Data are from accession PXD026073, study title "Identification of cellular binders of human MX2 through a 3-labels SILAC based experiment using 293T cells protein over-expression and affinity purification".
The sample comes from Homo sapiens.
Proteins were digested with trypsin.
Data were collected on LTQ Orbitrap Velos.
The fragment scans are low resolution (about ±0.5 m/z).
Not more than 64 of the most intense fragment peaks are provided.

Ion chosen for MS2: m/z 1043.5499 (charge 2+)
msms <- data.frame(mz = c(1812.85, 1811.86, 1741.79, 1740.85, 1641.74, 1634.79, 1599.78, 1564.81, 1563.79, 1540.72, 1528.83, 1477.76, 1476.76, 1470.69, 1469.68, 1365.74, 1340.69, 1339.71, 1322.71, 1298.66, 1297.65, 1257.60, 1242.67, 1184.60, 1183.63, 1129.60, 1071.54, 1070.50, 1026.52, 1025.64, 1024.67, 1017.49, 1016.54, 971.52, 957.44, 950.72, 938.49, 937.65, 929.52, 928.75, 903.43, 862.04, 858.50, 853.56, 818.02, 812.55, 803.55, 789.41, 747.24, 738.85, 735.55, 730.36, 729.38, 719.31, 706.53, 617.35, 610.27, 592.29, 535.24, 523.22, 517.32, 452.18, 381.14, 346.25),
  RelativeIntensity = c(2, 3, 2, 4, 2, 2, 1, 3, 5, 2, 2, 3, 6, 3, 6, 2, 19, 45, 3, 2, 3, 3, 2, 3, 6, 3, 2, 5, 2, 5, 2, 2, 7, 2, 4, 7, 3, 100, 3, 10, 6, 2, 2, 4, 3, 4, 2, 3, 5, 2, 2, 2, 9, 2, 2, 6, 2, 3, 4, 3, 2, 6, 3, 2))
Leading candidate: (+26)-ADPAAASHPLLLNGDATVAQK (confidence 80%)
What each peak is:
ion	m/z
y3 +AQK	346.25
y6 +ATV	617.35
y8 +GD	789.41
y9 +N	903.43
y10 +L	1016.54
y11 +L	1129.60
y12 +L	1242.67
y13 +P	1339.71
y14 +H	1476.76
y15 +S	1563.79
y16^2 +A	818.02
y17^2 +A	853.56
y19^2 +PA	937.65
b4	381.14
b5 +A	452.18
b6 +A	523.22
b7 +S	610.27
b8 +H	747.24
b10 +PL	957.44
b11 +L	1070.50
b12 +L	1183.63
b13 +N	1297.65
b15 +GD	1469.68
b16 +A	1540.72
b17 +T	1641.74
b18 +V	1740.85
b19 +A	1811.86
y13-17	1322.71
y19-18^2	928.75
b7-18	592.29
b8-18	729.38
a8	719.31
b8-18+i	730.36
y10+i	1017.49
b11+i	1071.54
b12+i	1184.60
b13+i	1298.66
y13+i	1340.69
b15+i	1470.69
y14+i	1477.76
y15+i	1564.81
b18+i	1741.79
b19+i	1812.85